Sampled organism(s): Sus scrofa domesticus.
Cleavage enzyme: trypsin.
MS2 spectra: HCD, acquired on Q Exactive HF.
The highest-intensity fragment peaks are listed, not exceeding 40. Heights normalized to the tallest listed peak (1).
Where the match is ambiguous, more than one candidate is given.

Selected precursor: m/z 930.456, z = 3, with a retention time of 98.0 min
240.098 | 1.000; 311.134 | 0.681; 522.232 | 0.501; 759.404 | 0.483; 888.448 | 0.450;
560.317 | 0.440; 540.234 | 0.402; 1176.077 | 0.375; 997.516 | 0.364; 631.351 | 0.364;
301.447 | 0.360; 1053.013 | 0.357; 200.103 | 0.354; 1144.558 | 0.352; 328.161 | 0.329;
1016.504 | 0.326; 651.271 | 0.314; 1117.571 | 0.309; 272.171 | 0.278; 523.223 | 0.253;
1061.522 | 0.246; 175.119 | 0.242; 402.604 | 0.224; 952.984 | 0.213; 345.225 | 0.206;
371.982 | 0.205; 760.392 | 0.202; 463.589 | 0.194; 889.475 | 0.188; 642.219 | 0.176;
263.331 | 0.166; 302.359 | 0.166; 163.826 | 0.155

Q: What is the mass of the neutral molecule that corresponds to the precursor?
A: 2788.346 Da = 3 × (m/z − 1.00728).

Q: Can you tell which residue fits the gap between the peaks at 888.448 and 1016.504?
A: The gap comes to 128.056. The residue that fits is glutamine (Q), residue mass 128.059.

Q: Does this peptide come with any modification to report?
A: Yes, record cyclisation to pyroglutamate on the N-terminus.

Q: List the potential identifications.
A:
1) (-17.03)-QQAQTEQAQLAHSLQQQEQASQGLR, probability 0.99

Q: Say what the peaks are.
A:
240.098  b2
311.134  b3
522.232  b5-H2O
759.404  y7
888.448  y8
560.317  y5
540.234  b5
1176.077  y21²⁺
631.351  y6
200.103  int QA
1144.558  y10
328.161  int QAQ
1016.504  y9
651.271  b6-H2O
523.223  b5-NH3
175.119  y1
952.984  y17-NH3²⁺
345.225  y3

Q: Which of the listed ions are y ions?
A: y1, y3, y5, y6, y7, y8, y9, y10 and y21.

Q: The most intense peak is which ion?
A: m/z 240.098 is labelled b2, which refers to the first 2 residues (QQ), charge 1+.

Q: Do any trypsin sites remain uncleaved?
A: No site was missed.

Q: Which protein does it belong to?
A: Nuclear mitotic apparatus protein 1 (NUMA1, A0A0B8RSH5), residues 525 to 549.